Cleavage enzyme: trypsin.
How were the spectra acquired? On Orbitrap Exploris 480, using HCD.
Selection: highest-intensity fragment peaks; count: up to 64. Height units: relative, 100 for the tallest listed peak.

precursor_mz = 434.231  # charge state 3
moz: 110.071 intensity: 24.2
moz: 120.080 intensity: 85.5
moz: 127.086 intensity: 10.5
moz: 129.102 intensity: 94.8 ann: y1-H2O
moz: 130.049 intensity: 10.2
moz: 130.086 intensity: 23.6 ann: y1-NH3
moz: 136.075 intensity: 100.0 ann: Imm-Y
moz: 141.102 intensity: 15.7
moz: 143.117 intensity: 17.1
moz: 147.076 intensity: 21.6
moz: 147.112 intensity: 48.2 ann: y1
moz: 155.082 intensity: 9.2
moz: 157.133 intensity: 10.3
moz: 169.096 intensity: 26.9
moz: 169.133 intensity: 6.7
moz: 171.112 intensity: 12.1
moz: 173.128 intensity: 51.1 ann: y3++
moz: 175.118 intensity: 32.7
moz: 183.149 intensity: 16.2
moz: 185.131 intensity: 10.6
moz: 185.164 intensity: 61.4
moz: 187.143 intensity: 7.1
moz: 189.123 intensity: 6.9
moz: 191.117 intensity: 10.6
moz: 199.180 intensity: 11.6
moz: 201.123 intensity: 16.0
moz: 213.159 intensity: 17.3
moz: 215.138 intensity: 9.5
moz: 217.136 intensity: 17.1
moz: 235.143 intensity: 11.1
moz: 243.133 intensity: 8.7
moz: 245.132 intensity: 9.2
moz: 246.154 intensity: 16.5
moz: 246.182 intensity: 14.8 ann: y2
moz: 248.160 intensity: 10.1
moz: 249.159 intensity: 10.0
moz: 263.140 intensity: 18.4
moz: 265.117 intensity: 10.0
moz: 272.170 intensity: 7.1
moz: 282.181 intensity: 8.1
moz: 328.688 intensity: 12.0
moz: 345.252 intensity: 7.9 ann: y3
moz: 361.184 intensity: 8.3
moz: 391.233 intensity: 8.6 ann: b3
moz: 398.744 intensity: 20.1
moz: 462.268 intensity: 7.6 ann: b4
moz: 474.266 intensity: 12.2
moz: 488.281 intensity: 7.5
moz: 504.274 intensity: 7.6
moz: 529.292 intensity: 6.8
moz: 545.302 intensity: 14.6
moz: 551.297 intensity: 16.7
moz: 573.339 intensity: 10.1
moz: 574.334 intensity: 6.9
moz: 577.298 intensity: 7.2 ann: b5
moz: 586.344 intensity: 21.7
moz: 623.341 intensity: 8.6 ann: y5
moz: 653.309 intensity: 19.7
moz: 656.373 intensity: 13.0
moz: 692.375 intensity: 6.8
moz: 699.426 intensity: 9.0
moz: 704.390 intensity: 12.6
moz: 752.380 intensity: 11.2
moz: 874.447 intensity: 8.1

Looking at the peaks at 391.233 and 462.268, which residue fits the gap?
Observed 71.035, residue mass 71.037, matched to alanine (A).

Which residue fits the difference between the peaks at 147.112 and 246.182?
The step is 99.070; valine (V) has residue mass 99.068 and matches it.

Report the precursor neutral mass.
1299.671 Da, from (m/z − 1.00728) × 3.

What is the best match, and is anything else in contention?
KYVADTDYVVK 99%